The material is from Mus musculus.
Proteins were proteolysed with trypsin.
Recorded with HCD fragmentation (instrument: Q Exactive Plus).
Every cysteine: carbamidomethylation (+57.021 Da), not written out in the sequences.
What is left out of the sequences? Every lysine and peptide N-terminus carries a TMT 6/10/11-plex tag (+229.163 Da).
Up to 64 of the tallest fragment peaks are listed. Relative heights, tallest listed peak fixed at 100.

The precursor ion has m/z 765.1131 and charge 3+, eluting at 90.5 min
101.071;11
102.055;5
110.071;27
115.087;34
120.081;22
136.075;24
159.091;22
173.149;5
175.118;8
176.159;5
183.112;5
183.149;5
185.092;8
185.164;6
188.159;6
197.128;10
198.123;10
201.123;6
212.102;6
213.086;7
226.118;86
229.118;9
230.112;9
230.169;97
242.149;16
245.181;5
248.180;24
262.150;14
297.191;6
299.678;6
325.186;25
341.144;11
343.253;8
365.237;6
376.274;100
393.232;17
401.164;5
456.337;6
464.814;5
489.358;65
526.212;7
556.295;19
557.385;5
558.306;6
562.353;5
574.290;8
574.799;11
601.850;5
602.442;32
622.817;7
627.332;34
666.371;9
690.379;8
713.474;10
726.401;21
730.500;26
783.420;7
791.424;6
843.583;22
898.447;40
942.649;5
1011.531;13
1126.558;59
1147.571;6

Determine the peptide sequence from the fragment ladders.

The precursor, m/z 765.1131 with charge state 3+, has neutral mass 2292.317 Da.

The y ions, taken from the C-terminus, build up from water plus a proton (19.018):
y1 376.274: +357.256 = K(+229.16)
y2 489.358: +113.084 = L/I
y3 602.442: +113.084 = L/I
y4 730.500: +128.058 = Q
y5 843.583: +113.083 = L/I
y6 942.649: +99.066 = V
Last y ion to MH+: 1350.68 = an unresolved gap

The b series goes from the N-terminus, and its starting value is a proton (1.007):
b1 393.232: +392.225 = Y with the terminal +229.16
b2 556.295: +163.063 = Y
b3 627.332: +71.037 = A
b4 726.401: +99.069 = V
b5 783.420: +57.019 = G
b6 898.447: +115.027 = D
b7 1011.531: +113.084 = L/I
b8 1126.558: +115.027 = D

Between the cleavages of b 1126.558 and y 942.649, by the precursor mass: 225.13 = possibly P + Q (order not shown)

These singly charged ions give only part of the sequence: YYAVGDLD[gap 225.13]VLQLLK. I and L are not distinguished.

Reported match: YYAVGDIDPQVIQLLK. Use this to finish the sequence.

225.13 = PQ (calculated 225.111)
Whole peptide: calculated 2292.314 Da, measured 2292.317.

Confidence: 90%
Marked peaks: imm Q 101.071, imm Y 136.075, internal DP-CO 185.092, internal PQ-CO 198.123, internal DI-CO 201.123, internal DP 213.086, internal PQ 226.118, internal DI 229.118, cleaved tag 230.169, internal IQ 242.149, y2++ 245.181, internal PQV 325.186, internal DPQ 341.144, a1 365.237, y1 376.274, b1 393.232, internal GDID 401.164, y2 489.358, b2 556.295, y3 602.442, b3 627.332, y4-NH3 713.474, b4 726.401, y4 730.500, b5 783.420, y5 843.583, b6 898.447, y6 942.649, b7 1011.531, b8 1126.558